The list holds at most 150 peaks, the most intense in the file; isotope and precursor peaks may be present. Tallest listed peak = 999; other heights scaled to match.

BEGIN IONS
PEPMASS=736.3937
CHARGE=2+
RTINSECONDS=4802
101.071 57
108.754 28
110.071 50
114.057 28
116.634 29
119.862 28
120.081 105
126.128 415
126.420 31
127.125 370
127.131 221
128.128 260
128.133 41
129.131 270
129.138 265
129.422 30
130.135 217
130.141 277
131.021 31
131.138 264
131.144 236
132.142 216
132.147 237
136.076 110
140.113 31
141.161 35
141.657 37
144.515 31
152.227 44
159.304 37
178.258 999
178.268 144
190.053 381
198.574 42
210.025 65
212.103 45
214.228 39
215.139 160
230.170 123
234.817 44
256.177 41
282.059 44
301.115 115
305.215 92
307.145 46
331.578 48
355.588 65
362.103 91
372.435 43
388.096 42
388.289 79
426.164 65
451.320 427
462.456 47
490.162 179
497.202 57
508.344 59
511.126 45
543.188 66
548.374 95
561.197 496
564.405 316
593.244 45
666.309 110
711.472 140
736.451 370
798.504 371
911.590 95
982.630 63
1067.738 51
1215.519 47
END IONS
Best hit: (+42.01)-M(+15.99)GDQALSFLK(+304.21), very strong
Mods: acetylation on the N-terminus, oxidation on M1 and a TMTpro tag on K10; Molecular formula: C59[13C]7H107N13[15N]2O20S; Source protein: ADP/ATP translocase 1 (Slc25a4, P48962); Residues: 1-10; Protein's organism: Mus musculus; Residues the ladder does not order: G2-D3
What each peak is:
101.071	imm(Q)
120.081	imm(F)
126.128	tag reporter
127.125	tag reporter
127.131	tag reporter
128.128	tag reporter
128.133	tag reporter
129.131	tag reporter
129.138	tag reporter
130.135	tag reporter
130.141	tag reporter
131.138	tag reporter
131.144	tag reporter
132.142	tag reporter
132.147	tag reporter
190.053	b1
301.115	int(GDQ)
305.215	tag ion
362.103	b3
426.164	b4-CH4SO
451.320	y1
490.162	b4
497.202	b5-CH4SO
543.188	b5-H2O
561.197	b5
564.405	y2
711.472	y3
798.504	y4
911.590	y5
982.630	y6

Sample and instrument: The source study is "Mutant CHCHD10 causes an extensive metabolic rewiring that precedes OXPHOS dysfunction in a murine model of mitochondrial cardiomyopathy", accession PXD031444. The biological material was derived from Mus musculus. Conditions of this sample: material: heart. The protein sample was treated with trypsin for digestion. Acquisition details: instrument Orbitrap Fusion Lumos, fragmentation HCD.